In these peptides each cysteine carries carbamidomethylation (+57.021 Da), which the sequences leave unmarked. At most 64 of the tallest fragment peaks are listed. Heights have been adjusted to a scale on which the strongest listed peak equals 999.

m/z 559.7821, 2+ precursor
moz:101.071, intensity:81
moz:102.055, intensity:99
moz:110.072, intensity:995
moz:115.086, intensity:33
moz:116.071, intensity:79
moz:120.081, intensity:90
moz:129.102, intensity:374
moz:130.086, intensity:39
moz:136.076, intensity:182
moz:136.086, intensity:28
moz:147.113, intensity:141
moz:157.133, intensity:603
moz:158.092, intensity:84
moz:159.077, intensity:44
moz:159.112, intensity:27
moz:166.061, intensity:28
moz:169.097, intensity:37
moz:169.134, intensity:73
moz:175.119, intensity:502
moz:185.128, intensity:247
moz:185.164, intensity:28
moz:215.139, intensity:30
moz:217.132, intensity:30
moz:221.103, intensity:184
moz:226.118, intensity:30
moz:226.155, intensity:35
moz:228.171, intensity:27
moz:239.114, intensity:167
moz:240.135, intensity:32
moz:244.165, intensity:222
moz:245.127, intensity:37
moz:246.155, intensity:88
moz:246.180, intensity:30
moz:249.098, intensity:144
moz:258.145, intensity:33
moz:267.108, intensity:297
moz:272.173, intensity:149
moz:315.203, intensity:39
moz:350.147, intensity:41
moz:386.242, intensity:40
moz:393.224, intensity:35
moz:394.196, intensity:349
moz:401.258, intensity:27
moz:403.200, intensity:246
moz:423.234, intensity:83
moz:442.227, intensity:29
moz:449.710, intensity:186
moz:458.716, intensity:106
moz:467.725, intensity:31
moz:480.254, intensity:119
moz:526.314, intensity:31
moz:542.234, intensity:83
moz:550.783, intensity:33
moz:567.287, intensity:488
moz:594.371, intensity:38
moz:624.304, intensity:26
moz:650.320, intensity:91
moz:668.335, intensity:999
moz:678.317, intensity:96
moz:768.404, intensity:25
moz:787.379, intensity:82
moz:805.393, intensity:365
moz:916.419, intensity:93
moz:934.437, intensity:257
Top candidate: ALEHTSSFAR
How sure: firm, 99%
Theoretical neutral mass: 1117.5516 Da
Intensity explained: 72%
Bonds covered: 8 of 9
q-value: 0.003
Protein: Citrate synthase, mitochondrial (cit-1, P34085)
Residues: 179-188
Specificity: one end was not made by the enzyme
Peaks accounted for: 102.055: imm E; 110.072: imm H; 120.081: imm F; 157.133: a2; 158.092: y1-NH3; 175.119: y1; 185.128: b2; 221.103: int(HT-H2O); 239.114: int(HT); 246.155: y2; 249.098: int(EH-H2O); 267.108: int(EH); 393.224: y3; 394.196: y7-H2O++; 403.200: y7++; 458.716: y8-H2O++; 467.725: y8++; 480.254: y4; 567.287: y5; 650.320: y6-H2O; 668.335: y6; 787.379: y7-H2O; 805.393: y7; 916.419: y8-H2O; 934.437: y8

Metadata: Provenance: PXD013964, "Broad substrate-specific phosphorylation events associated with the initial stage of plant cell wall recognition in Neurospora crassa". The analysed material came from Neurospora crassa. Sample details: strain: FGSC 2489; genotype: wild type; medium: Vogel's salts, pre-grown on 2% sucrose; treatment: glucomannodextrins; dose: 2 mM; time: 2 minute. The proteins were cleaved with trypsin. Instrument: Q Exactive.